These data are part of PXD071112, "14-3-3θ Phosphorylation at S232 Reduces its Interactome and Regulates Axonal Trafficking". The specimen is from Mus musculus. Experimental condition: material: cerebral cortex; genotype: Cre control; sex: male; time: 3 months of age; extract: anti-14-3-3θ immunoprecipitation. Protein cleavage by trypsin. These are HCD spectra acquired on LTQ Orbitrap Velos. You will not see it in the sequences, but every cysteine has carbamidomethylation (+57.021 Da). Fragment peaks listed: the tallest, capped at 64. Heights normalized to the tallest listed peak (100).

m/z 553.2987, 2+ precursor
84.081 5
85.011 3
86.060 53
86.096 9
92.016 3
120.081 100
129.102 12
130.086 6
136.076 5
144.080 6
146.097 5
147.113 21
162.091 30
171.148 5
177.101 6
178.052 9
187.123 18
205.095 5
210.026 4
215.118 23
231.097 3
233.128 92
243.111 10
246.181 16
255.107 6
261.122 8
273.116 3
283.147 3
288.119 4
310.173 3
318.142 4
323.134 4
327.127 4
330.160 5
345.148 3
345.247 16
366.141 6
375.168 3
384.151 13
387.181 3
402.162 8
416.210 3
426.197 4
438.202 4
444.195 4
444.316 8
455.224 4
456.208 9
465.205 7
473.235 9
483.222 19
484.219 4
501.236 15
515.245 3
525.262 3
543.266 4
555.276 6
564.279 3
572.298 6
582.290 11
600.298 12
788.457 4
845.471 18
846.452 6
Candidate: (+42.01)-AFGGGTEVVVK (0.90)
Molecular formula: C50H80N12O16
Calculated monoisotopic mass: 1104.5815 Da
Error: +1.2 ppm
Intensity explained: 56%
Backbone bonds with an ion: 7 of 10
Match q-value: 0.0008
Measured neutral mass: 1104.583 Da
Order taken from the database: A1-F2, G5-E7
Marked peaks: 84.081 immonium K-NH3 | 86.060 a1 | 120.081 immonium F | 129.102 y1-H2O | 130.086 y1-NH3 | 147.113 y1 | 177.101 int(FG-CO) | 205.095 int(FG) | 231.097 int(TE) | 233.128 a2 | 243.111 b2-H2O | 246.181 y2 | 261.122 b2 | 273.116 int(GGGT) | 288.119 int(GTE) | 318.142 b3 | 345.247 y3 | 375.168 b4 | 444.316 y4 | 788.457 y8 | 845.471 y9